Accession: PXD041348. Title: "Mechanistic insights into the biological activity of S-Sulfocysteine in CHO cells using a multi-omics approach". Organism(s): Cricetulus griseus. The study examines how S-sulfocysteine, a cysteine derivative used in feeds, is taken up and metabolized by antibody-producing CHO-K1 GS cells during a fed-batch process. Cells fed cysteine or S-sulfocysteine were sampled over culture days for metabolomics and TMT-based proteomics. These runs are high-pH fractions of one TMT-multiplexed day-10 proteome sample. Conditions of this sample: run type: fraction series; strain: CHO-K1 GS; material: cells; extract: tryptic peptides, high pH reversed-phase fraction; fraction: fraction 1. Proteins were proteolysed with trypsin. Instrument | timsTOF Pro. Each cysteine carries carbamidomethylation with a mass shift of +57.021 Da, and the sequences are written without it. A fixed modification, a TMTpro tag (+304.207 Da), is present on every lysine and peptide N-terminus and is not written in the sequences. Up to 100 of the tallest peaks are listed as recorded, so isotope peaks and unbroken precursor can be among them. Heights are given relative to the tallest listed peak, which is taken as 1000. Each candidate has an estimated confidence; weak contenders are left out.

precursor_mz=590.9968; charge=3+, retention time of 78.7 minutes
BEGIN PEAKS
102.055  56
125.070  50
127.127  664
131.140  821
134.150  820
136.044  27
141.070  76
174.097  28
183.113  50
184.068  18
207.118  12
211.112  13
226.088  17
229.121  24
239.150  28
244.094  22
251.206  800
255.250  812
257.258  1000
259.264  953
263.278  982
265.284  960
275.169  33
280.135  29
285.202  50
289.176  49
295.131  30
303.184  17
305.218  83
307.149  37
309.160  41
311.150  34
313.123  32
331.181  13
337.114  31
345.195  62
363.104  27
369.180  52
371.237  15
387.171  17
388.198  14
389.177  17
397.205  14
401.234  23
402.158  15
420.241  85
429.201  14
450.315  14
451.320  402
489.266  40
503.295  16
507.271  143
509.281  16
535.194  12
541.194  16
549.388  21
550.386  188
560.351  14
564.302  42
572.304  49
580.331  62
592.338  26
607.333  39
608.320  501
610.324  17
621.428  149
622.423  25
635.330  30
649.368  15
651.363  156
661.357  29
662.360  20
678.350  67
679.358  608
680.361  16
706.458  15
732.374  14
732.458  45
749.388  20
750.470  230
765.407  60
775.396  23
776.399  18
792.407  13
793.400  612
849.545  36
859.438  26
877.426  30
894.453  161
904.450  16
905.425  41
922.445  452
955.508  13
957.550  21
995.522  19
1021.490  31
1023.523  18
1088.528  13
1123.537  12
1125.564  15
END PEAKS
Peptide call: DSTANEVEAVK
Estimated probability: 0.99
Next best: none close
Chemical formula: C63[13C]14H129N15[15N]4O27
Intensity explained: 47%
Bonds covered: 10 of 10
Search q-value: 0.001
Termini: one end was not made by the enzyme
Annotated peaks: 102.06 is Imm-E, 127.13 is reporter, 131.14 is reporter, 134.15 is reporter, 420.24 is b1, 429.20 is int EVEA, 451.32 is y1, 489.27 is b2-H2O, 507.27 is b2, 550.39 is y2, 580.33 is a3, 608.32 is b3, 621.43 is y3, 651.36 is a4, 679.36 is b4, 680.36 is b4 M+1, 732.46 is y4-H2O, 750.47 is y4, 765.41 is a5, 775.40 is b5-H2O, 776.40 is b5-H2O M+1, 793.40 is b5, 849.55 is y5, 894.45 is a6, 905.43 is b6-NH3, 922.45 is b6